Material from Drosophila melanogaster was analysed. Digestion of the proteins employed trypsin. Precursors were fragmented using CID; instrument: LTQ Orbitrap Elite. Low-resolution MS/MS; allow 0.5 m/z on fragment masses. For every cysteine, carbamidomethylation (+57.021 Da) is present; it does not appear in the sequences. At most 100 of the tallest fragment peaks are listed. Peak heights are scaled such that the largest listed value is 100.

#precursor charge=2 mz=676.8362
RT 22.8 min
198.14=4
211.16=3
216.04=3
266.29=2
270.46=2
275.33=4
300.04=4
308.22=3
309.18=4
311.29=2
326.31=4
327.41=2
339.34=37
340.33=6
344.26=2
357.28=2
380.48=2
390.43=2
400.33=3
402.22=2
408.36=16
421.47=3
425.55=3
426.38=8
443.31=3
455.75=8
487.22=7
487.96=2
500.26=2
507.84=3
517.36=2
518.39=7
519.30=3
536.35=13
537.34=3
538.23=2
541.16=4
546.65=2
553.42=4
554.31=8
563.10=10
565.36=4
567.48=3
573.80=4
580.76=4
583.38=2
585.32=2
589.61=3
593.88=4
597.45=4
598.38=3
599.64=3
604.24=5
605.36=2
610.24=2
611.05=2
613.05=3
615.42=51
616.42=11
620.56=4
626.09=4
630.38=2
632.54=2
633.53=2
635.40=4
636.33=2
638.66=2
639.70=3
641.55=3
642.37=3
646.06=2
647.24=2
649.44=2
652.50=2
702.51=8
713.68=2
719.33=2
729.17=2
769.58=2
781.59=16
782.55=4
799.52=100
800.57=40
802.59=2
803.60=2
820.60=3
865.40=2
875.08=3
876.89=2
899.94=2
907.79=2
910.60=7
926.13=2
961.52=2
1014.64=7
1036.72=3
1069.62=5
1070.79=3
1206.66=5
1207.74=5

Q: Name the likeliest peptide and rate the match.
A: (-17.03)-QVQSQPSPPHHK
Reliability: 0.99
Alternative assignments: none found

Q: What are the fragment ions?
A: b2 = 211.16, y2-H2O = 266.29, a3 = 311.29, b3 = 339.34, b4-H2O = 408.36, y3 = 421.47, b4 = 426.38, y4 = 518.39, y4 M+1 = 519.30, b5-H2O = 536.35, b5 = 554.31, y10-H2O(2+) = 563.10, y5-H2O = 597.45, y5 = 615.42, y5 M+1 = 616.42, y6 = 702.51, y7-H2O = 781.59, y7 = 799.52, y7 M+1 = 800.57, y8-NH3 = 910.60, y9 = 1014.64, b10 = 1069.62, b10 M+1 = 1070.79, b11 = 1206.66

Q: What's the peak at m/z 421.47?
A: m/z 421.47 is identified as y3, representing the last 3 residues (HHK), charge 1+.